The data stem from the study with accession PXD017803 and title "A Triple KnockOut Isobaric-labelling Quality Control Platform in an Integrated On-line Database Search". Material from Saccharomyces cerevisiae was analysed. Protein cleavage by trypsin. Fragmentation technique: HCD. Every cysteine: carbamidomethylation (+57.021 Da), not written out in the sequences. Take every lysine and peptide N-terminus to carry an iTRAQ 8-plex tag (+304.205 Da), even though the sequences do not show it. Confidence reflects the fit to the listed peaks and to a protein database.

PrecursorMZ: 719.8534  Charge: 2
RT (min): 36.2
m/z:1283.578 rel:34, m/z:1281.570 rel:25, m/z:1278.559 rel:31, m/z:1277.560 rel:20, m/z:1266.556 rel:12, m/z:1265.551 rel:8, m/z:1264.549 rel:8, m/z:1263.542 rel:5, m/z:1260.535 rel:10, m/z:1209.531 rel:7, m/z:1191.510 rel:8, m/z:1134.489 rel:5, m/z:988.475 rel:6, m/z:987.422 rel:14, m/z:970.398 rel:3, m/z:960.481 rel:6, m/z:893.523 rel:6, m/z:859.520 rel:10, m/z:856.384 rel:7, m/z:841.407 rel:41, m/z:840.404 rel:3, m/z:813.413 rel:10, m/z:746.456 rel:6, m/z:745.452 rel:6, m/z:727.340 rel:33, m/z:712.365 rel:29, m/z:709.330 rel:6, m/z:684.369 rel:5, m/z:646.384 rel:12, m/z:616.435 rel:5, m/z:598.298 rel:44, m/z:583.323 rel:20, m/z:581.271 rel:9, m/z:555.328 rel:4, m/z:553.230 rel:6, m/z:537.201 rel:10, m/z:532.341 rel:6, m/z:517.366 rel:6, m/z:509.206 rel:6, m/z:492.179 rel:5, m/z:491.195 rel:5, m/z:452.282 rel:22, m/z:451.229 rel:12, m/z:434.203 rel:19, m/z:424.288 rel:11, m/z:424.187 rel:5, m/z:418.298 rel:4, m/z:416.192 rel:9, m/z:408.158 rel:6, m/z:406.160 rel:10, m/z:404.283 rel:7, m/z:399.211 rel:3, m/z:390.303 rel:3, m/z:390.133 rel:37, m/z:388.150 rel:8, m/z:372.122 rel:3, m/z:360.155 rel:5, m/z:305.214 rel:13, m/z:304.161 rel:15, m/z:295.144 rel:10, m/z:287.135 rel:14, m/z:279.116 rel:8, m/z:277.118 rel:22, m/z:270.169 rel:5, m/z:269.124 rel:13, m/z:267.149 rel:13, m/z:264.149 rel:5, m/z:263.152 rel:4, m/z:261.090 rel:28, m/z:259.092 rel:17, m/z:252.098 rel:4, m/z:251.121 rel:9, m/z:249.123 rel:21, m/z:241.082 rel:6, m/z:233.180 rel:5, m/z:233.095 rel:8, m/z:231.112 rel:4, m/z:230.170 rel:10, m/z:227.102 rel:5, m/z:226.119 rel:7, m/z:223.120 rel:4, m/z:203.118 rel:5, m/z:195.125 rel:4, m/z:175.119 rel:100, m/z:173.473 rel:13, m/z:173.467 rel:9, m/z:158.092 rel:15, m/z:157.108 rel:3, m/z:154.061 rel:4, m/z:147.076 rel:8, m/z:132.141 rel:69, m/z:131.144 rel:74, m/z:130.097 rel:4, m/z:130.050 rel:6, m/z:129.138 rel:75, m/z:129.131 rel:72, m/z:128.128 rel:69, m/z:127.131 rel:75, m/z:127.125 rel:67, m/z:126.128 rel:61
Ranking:
1. FMEEFFER - very strong, 99%
PTMs: only the fixed ones; Calculated monoisotopic mass: 1437.6905 Da; Bond coverage: 7 of 7; Protein: Phenylalanine--tRNA ligase alpha subunit (FRS2, P15625); Residues: 392-399; Protein's organism: Saccharomyces cerevisiae
Ion assignments: y1-H2O (157.108); y1-NH3 (158.092); y1 (175.119); y2-NH3 (287.135); y2 (304.161); tag ion (305.214); internal MEE-H2O (372.122); internal EEF-H2O (388.150); internal MEE (390.133); internal EEF (406.160); internal EFF (424.187); a1 (424.288); y3-NH3 (434.203); y3 (451.229); b1 (452.282); internal MEEF (537.201); internal EEFF (553.230); a2 (555.328); y4-NH3 (581.271); b2 (583.323); y4 (598.298); a3 (684.369); y5-H2O (709.330); b3 (712.365); y5 (727.340); a4 (813.413); b4 (841.407); y6 (856.384); a5 (960.481); y7-NH3 (970.398); y7 (987.422); b5 (988.475)